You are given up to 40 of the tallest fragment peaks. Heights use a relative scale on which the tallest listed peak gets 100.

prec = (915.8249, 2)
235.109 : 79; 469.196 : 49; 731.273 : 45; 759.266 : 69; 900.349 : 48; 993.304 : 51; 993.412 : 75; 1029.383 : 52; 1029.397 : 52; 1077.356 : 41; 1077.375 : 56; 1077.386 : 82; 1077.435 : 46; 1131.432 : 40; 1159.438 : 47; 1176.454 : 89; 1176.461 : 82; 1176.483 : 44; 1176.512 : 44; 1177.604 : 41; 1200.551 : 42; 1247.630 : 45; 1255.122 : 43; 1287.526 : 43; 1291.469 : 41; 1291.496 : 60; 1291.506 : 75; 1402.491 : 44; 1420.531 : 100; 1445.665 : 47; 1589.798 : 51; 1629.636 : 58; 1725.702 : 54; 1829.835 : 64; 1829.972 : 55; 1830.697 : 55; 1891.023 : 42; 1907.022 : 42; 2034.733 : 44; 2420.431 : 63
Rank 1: DFEDDHFGNVDECSSD
P(correct): 90%
Other possibilities: none
Formula: C74H99N19O34S
Precursor error: +1.6 ppm
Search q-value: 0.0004
Protein match: Lysosome-associated membrane glycoprotein 3 (LAMP3, Q9UQV4)
Position in protein: 364-379
Interpreted peaks: 759.266 -> b6, 1077.386 -> b9, 1176.461 -> b10, 1291.496 -> b11, 1420.531 -> b12, 1159.438 -> b10-NH3, 1402.491 -> b12-H2O, 235.109 -> a2

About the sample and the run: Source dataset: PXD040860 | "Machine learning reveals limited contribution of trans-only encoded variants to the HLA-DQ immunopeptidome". The sample was obtained from Homo sapiens. Recorded for this sample: run type: fraction series; strain: IHW09090; material: HLA-homozygous B lymphoblastoid cells; medium: RPMI with 15% fetal bovine serum and sodium pyruvate; extract: HLA-DQ-bound peptides (SPVL3 antibody affinity eluate); fraction: RP-HPLC fraction 20. The workflow contained no protease digestion step. The mass spectrometer used for acquisition was TripleTOF 5600.